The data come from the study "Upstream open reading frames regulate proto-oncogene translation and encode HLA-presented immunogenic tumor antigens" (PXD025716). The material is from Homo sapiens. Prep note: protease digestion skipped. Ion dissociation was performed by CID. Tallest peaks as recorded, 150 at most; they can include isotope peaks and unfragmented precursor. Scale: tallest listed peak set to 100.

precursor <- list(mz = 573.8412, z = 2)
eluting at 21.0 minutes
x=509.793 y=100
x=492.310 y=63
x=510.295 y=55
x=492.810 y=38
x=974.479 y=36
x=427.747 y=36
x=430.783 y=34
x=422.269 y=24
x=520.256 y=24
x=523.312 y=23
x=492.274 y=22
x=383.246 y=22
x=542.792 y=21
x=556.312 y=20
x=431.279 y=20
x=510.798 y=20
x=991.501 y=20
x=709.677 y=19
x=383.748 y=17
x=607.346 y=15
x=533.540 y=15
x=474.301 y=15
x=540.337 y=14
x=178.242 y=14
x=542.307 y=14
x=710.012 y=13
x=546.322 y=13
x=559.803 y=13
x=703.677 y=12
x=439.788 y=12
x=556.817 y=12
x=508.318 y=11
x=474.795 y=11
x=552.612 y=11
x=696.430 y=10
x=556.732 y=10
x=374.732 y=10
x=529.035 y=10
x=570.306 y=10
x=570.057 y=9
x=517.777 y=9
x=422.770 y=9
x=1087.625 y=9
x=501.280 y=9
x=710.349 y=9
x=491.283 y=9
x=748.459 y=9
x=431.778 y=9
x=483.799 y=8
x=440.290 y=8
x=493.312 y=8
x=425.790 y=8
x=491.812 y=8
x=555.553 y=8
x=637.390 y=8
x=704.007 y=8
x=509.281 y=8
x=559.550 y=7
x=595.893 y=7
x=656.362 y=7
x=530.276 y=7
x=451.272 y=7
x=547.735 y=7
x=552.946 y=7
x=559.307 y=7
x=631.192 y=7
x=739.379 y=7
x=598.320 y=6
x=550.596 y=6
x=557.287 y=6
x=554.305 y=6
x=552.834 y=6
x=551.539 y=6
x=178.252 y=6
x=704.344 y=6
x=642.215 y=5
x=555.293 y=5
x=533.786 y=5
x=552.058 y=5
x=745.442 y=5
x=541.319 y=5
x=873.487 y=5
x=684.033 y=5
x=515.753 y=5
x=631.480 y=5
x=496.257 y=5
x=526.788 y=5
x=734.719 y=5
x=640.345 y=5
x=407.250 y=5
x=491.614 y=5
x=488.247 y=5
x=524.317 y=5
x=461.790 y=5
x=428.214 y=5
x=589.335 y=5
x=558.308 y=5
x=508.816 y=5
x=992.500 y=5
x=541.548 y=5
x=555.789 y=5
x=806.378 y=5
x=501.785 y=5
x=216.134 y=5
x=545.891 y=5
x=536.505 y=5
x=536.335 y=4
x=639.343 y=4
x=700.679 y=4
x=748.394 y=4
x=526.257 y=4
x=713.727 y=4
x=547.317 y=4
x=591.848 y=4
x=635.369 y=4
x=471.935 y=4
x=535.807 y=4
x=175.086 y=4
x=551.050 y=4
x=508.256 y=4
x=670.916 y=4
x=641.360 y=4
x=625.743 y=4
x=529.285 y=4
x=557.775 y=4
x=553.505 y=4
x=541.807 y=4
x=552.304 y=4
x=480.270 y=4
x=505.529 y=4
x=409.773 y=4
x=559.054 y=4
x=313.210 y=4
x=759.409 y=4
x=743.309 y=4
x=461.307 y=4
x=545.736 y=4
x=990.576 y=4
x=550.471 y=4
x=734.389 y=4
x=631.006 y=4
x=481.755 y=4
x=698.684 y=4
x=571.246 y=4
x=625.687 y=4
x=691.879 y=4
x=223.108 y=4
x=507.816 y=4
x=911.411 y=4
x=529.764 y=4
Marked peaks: 313.210 -> b2, 374.732 -> b6-NH3 2+, 383.246 -> b6 2+, 383.748 -> b6 2+ iso1, 430.783 -> b7-H2O 2+, 431.279 -> b7-NH3 2+, 431.778 -> b7-NH3 2+ iso1, 439.788 -> b7 2+, 440.290 -> b7 2+ iso1, 474.301 -> b8-H2O 2+, 474.795 -> b8-NH3 2+, 523.312 -> b4-NH3, 524.317 -> b4-NH3 iso1, 540.337 -> b4, 589.335 -> y5-H2O, 607.346 -> y5, 637.390 -> b5, 748.459 -> b6-NH3, 990.576 -> y8
Rank 1: RRINPKISY (very high)
Modifications: none
Mass error: +0.8 ppm
Bond coverage: 6 of 8
From protein: Sushi domain-containing protein 1 (SUSD1, Q6UWL2)
Position in protein: 319-327
Neutral mass: 1145.668 Da
Residues whose order the peaks leave open: I3-N4, S8-Y9